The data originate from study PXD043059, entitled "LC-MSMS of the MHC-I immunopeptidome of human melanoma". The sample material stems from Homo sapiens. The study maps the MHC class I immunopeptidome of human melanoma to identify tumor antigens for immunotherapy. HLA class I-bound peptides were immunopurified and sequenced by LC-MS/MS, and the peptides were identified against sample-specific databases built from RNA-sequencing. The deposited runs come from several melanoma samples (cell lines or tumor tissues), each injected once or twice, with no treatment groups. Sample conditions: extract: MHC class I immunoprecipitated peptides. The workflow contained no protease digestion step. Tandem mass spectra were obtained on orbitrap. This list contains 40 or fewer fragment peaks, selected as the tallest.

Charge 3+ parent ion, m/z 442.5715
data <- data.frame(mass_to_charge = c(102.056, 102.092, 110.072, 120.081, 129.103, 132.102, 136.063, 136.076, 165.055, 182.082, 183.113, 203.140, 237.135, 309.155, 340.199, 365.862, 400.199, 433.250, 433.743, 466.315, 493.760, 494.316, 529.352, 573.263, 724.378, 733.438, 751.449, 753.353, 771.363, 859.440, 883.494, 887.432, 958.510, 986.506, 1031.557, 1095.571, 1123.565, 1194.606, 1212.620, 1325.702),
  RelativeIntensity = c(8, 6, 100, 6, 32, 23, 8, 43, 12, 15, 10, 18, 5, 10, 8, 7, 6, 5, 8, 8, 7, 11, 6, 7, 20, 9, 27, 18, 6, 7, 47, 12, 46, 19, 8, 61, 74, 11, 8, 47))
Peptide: (-17.03)-QVKRNDYVHAL (0.99)
Calculated mass: 1324.6888 Da
Bond coverage: 5 of 10
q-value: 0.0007
Precursor neutral mass: 1324.693 Da
Order not fixed by the main ion series: Q1-D6
Peak identities: 110.072 = imm(H), 1123.565 = b9, 1095.571 = a9, 1325.702 = prec, 958.510 = a8, 136.076 = imm(Y), 132.102 = y1, 724.378 = b6, 986.506 = b8, 203.140 = y2, 887.432 = b7, 1194.606 = b10, 183.113 = a2, 340.199 = y3, 493.760 = b8^2, 859.440 = a7, 400.199 = internal YVH, 237.135 = internal VH